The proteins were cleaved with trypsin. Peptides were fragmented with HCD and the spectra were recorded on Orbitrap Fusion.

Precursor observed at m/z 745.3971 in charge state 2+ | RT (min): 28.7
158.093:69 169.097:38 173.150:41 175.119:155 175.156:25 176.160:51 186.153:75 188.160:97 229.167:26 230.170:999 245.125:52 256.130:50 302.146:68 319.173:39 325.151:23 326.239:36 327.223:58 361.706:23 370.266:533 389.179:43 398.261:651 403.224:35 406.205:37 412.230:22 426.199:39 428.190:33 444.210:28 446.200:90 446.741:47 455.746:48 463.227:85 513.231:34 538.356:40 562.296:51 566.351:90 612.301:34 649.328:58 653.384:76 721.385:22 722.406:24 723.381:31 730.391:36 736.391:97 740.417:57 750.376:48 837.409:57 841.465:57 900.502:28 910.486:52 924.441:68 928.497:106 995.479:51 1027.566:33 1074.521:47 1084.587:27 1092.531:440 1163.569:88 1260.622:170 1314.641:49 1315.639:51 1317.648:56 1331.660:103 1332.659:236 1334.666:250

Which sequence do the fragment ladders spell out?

The precursor is at m/z 745.3971, its charge is 2+, and its neutral mass is 1488.780 Da.

y ions, from the C-terminus, starting at water plus a proton (19.018):
y1 175.119: +156.101 = R
y3 319.173: +144.054 = a gap that could be G + S
y4 406.205: +87.032 = S
y5 463.227: +57.022 = G
y6 562.296: +99.069 = V
y7 649.328: +87.032 = S
y8 750.376: +101.048 = T
y9 837.409: +87.033 = S
y10 924.441: +87.032 = S
y11 995.479: +71.038 = A
y12 1092.531: +97.052 = P
y13 1163.569: +71.038 = A
Subtract the last y ion from the whole peptide (MH+): 326.22 = P with the terminal +229.16

The b ions, taken from the N-terminus, build up from a proton (1.007):
b1 327.223: +326.216 = P with the terminal +229.16
b2 398.261: +71.038 = A
b4 566.351: +168.090 = a gap that could be A + P
b5 653.384: +87.033 = S
b6 740.417: +87.033 = S
b7 841.465: +101.048 = T
b8 928.497: +87.032 = S
b9 1027.566: +99.069 = V
b10 1084.587: +57.021 = G

Sequence with mass gaps: [+229.1629]-PAPASSTSVGS<144.054>R.

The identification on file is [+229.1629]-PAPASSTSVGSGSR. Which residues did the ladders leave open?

144.054 = GS (calculated 144.053)
The whole peptide comes to 1488.774 Da, against 1488.780 measured.

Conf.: 99%
Assigned peaks: [(230.170, "whole tag"), (398.261, "b2"), (370.266, "a2"), (1092.531, "y12"), (175.119, "y1"), (928.497, "b8"), (736.391, "parent-H2O^2"), (446.200, "y5-NH3"), (566.351, "b4"), (1163.569, "y13"), (463.227, "y5"), (653.384, "b5"), (158.093, "y1-NH3"), (924.441, "y10"), (302.146, "y3-NH3"), (649.328, "y7"), (327.223, "b1"), (837.409, "y9"), (841.465, "b7"), (740.417, "b6"), (910.486, "b8-H2O"), (245.125, "y2-NH3"), (562.296, "y6"), (995.479, "y11"), (256.130, "internal-PAS"), (750.376, "y8"), (1074.521, "y12-H2O"), (389.179, "y4-NH3"), (538.356, "a4"), (319.173, "y3"), (169.097, "internal-AP"), (406.205, "y4"), (1027.566, "b9"), (900.502, "a8"), (444.210, "internal-PASST"), (1084.587, "b10"), (722.406, "b6-H2O")]